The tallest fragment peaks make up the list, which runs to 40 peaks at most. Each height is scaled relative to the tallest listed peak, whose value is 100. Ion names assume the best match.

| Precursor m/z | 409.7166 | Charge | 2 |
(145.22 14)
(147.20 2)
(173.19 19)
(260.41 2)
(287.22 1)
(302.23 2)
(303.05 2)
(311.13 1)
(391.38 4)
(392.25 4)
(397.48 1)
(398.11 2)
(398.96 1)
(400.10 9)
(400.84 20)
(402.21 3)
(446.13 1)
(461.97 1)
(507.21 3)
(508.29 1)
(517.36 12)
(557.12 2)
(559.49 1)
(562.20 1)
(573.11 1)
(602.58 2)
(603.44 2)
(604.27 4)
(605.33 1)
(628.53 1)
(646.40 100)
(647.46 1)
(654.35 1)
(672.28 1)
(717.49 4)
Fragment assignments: y6 = 646.40; parent-H2O++ = 400.84; b2 = 173.19; a2 = 145.22; y5 = 517.36; y7 = 717.49; y4 = 402.21; y6 iso1 = 647.46
Interpretation: TAEDAALK
Conf.: near certain
Also possible: none
Mods: none
Chemical formula: C34H59N9O14
Calculated mass: 817.4181 Da
Precursor mass error: +0.6 ppm
Backbone bonds with an ion: 4 of 7
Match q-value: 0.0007
Measured neutral mass: 817.419 Da
Order not fixed by the main ion series: A5-K8

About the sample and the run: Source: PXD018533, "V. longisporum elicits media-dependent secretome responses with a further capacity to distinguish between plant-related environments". The analysed material came from Verticillium longisporum. Recorded for this sample: strain: Vl43; material: culture supernatant (exoproteome); medium: simulated xylem medium; time: 4 days in test medium after 4 days pre-culture. Proteolytic enzyme: trypsin. Mass spectrometer LTQ Orbitrap Velos, fragmentation CID. The fragment scans are low resolution (about ±0.5 m/z).